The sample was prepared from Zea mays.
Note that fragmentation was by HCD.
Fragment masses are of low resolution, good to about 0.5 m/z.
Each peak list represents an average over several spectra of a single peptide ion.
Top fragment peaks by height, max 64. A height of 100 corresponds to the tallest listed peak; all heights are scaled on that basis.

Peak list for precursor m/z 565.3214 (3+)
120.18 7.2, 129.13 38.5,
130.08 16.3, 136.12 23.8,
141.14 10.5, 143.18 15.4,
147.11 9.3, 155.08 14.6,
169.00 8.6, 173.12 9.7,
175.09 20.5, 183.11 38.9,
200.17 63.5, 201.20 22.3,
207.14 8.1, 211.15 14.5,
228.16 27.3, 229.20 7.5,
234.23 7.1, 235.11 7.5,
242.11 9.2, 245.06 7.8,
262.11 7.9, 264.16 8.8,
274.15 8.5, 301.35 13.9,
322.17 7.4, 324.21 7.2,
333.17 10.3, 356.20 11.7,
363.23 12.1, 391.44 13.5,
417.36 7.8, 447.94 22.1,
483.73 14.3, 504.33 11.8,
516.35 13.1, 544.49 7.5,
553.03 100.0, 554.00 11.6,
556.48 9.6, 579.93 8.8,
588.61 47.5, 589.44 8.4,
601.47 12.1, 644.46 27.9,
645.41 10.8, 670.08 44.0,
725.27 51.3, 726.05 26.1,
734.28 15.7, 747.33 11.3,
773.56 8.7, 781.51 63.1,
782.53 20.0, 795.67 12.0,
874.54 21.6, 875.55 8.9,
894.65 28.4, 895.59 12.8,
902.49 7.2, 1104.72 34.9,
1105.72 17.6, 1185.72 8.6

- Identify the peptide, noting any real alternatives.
  1. NLQYAPILHQVNKR, firm, 99%

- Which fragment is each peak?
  {"136.12": "immonium Y", "175.09": "y1", "200.17": "a2", "211.15": "b2-NH3", "228.16": "b2", "356.20": "b3", "391.44": "y6(2+)", "417.36": "y3", "447.94": "y7(2+)", "504.33": "y8(2+)", "516.35": "y4", "553.03": "y9(2+)", "588.61": "y10(2+)", "644.46": "y5", "645.41": "y5 isotope", "670.08": "y11(2+)", "734.28": "y12(2+)", "781.51": "y6", "782.53": "y6 isotope", "894.65": "y7", "1104.72": "y9", "1105.72": "y9 isotope"}